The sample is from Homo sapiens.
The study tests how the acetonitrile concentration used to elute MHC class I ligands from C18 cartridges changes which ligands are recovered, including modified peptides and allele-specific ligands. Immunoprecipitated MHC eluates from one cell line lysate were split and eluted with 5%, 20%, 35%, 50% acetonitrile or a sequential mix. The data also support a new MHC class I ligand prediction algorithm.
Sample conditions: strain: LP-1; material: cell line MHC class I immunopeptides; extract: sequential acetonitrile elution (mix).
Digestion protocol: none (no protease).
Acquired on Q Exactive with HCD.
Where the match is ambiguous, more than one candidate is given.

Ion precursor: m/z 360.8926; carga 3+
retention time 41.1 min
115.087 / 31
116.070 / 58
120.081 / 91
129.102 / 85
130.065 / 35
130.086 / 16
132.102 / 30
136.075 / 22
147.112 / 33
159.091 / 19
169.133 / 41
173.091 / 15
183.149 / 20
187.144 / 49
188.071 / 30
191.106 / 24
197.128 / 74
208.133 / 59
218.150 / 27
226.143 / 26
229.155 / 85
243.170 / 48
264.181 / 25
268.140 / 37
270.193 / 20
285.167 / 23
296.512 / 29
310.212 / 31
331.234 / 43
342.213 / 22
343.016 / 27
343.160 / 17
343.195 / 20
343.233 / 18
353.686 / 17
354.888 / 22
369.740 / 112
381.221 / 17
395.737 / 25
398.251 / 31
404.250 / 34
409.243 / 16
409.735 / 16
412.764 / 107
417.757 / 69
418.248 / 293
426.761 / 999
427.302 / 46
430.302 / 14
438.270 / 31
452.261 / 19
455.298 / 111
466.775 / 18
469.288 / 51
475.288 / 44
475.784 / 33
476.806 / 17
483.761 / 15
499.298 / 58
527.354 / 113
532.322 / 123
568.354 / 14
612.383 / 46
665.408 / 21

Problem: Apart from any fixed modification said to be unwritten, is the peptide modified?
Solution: No, none to report.

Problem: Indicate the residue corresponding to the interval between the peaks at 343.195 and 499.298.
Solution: The residue matching the gap of 156.103 is arginine (R), residue mass 156.101.

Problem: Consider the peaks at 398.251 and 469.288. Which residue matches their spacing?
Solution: The distance between the peaks is 71.037, which fits the residue mass of alanine (A), 71.037.

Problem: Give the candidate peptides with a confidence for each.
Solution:
1. QRLALRNPL (prob. 0.99)

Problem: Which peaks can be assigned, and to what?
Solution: 132.102 (y1) | 226.143 (b4-H2O^2) | 229.155 (y2) | 268.140 (b2-NH3) | 270.193 (int. RL) | 285.167 (b2) | 342.213 (y6^2) | 343.195 (y3) | 354.888 (precursor-H2O^3) | 369.740 (b6^2) | 381.221 (b3-NH3) | 398.251 (b3) | 417.757 (b7-H2O^2) | 418.248 (b7-NH3^2) | 426.761 (b7^2) | 452.261 (b4-NH3) | 466.775 (b8-NH3^2) | 469.288 (b4) | 475.288 (b8^2) | 476.806 (y8^2) | 499.298 (y4) | 612.383 (y5)